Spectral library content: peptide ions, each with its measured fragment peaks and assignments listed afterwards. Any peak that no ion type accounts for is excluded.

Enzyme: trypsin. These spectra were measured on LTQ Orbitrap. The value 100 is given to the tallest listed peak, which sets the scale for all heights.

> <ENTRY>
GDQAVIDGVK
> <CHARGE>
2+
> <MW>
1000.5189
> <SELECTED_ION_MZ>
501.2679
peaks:
129.10 = 26 [y1-H2O+]
130.09 = 18 [y1-NH3+]
145.06 = 16 [a2+]
147.11 = 36 [y1+]
171.11 = 9 [internal AV]
173.06 = 41 [b2+]
244.09 = 11 [internal DQ]
273.12 = 15 [a3+]
283.10 = 14 [b3-H2O+]
286.14 = 20 [internal IDG]
301.11 = 41 [b3+]
303.20 = 73 [y3+]
344.16 = 8 [a4+]
372.15 = 28 [b4+]
385.21 = 13 [internal VIDG]
401.20 = 12 [y4-NH3+]
406.24 = 30 [y8-H2O++]
418.23 = 62 [y4+]
531.31 = 100 [y5+]
630.39 = 85 [y6+]
701.42 = 85 [y7+]
812.46 = 30 [y8-NH3+]
829.47 = 10 [y8+]
Assignment confidence: 99%

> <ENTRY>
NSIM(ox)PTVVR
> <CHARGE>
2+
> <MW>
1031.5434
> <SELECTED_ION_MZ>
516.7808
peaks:
174.09 = 9 [a2+]
175.12 = 13 [y1+]
184.07 = 5 [b2-H2O+]
202.08 = 14 [b2+]
261.13 = 6 [internal IM(ox)]
286.18 = 3 [y5++]
297.16 = 11 [b3-H2O+]
298.14 = 7 [b3-NH3+]
315.17 = 13 [b3+]
327.70 = 4 [y6-CH4SO++]
359.70 = 4 [y6++]
474.30 = 4 [y4+]
484.78 = 7 [precursor-CH4SO++]
508.27 = 3 [precursor-NH3++]
553.34 = 3 [y5-H2O+]
554.33 = 8 [y5-NH3+]
571.36 = 100 [y5+]
654.39 = 37 [y6-CH4SO+]
718.39 = 35 [y6+]
767.48 = 14 [y7-CH4SO+]
831.48 = 8 [y7+]
Assignment confidence: 99%

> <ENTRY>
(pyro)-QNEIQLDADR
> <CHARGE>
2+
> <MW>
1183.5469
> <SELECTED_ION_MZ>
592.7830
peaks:
175.12 = 40 [y1+]
226.08 = 27 [b2+]
290.15 = 11 [y2+]
327.13 = 20 [a3+]
338.10 = 34 [b3-NH3+]
361.18 = 55 [y3+]
440.21 = 18 [a4+]
468.21 = 19 [b4+]
476.21 = 63 [y4+]
589.30 = 87 [y5+]
699.35 = 21 [y6-H2O+]
700.33 = 48 [y6-NH3+]
717.35 = 100 [y6+]
830.44 = 24 [y7+]
Assignment confidence: 99%

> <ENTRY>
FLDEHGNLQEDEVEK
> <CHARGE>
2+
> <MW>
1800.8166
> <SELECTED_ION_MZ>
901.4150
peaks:
110.07 = 21 [Imm-H]
120.08 = 38 [Imm-F]
129.10 = 35 [y1-H2O+]
130.09 = 30 [y1-NH3+]
147.11 = 36 [y1+]
233.17 = 58 [a2+]
245.08 = 38 [internal DE]
258.15 = 65 [y2-H2O+]
276.16 = 52 [y2+]
375.23 = 29 [y3+]
376.19 = 39 [b3+]
614.30 = 38 [a5+]
642.29 = 46 [b5+]
649.30 = 35 [y11++]
649.80 = 36 [y11++ isotope]
926.44 = 46 [b8+]
1160.55 = 100 [y10+]
1183.55 = 27 [b10+]
1298.57 = 47 [b11+]
1427.60 = 53 [b12+]
Assignment confidence: 99%